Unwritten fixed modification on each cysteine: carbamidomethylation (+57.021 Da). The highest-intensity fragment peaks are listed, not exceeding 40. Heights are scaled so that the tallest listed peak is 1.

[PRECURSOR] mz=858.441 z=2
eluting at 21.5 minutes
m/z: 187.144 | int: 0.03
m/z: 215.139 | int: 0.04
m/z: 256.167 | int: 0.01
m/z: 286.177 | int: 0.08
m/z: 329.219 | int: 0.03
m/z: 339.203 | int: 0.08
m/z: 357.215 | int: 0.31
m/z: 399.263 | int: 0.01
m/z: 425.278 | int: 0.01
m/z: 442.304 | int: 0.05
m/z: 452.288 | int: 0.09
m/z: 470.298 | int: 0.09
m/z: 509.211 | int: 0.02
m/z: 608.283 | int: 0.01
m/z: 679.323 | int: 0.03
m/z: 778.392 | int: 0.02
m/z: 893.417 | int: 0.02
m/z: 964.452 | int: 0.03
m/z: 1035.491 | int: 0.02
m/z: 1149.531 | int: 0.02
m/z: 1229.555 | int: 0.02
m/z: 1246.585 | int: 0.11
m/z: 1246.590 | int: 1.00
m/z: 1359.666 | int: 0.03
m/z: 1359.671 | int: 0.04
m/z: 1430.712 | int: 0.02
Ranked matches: {"TIAAIPNAADVAVCSSR": 0.99}
Mods: only the fixed ones
Elemental formula: C71H122N22O25S
Calculated monoisotopic mass: 1714.8672 Da
Explained intensity: 52%
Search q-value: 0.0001
Order not fixed by the main ion series: T1-I2, C14-R17
Labelled peaks: 187.144 (a2) | 215.139 (b2) | 256.167 (int(IAA)) | 286.177 (b3) | 329.219 (a4) | 339.203 (b4-H2O) | 357.215 (b4) | 442.304 (a5) | 452.288 (b5-H2O) | 470.298 (b5) | 509.211 (y4) | 608.283 (y5) | 679.323 (y6) | 778.392 (y7) | 893.417 (y8) | 964.452 (y9) | 1035.491 (y10) | 1149.531 (y11) | 1229.555 (y12-NH3) | 1246.585 (y12) | 1359.666 (y13) | 1430.712 (y14)

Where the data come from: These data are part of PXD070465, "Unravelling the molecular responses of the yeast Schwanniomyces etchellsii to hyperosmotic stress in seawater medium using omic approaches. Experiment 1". Proteolysis: trypsin. Measurements were performed with TripleTOF 6600+ as the instrument.